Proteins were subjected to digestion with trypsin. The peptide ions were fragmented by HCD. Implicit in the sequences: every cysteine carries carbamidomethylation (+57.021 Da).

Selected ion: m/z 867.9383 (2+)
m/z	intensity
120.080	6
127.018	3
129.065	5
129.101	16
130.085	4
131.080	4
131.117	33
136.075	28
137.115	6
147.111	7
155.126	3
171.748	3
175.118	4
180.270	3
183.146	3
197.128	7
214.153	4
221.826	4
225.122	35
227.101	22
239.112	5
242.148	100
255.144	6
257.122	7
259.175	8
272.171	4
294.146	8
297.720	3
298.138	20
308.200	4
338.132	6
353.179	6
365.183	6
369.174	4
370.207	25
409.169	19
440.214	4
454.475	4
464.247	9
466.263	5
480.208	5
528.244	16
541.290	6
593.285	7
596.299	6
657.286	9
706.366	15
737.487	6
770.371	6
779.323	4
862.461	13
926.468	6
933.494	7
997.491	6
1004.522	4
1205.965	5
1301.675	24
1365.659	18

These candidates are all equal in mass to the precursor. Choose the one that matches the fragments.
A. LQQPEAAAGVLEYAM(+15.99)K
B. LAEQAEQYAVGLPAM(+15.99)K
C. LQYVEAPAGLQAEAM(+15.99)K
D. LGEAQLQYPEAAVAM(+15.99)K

Selected: A, LQQPEAAAGVLEYAM(+15.99)K. The matched b and y ions number 12 for A, 4 for B, 4 for C and 4 for D.

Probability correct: 99%
Interpreted peaks: internal AG at 129.065; y1-18 at 129.101; y1-17 at 130.085; Y immonium at 136.075; y1 at 147.111; a2 at 214.153; b2-17 at 225.122; internal PE at 227.101; b2 at 242.148; internal QQ at 257.122; y2 at 294.146; internal PEA at 298.138; b3-17 at 353.179; y3 at 365.183; internal PEAA at 369.174; b3 at 370.207; internal PEAAA at 440.214; y4-64 at 464.247; y4 at 528.244; y5-64 at 593.285; b5 at 596.299; y5 at 657.286; y6 at 770.371; y8-64 at 862.461; y8 at 926.468; y9-64 at 933.494; y9 at 997.491; y13 at 1365.659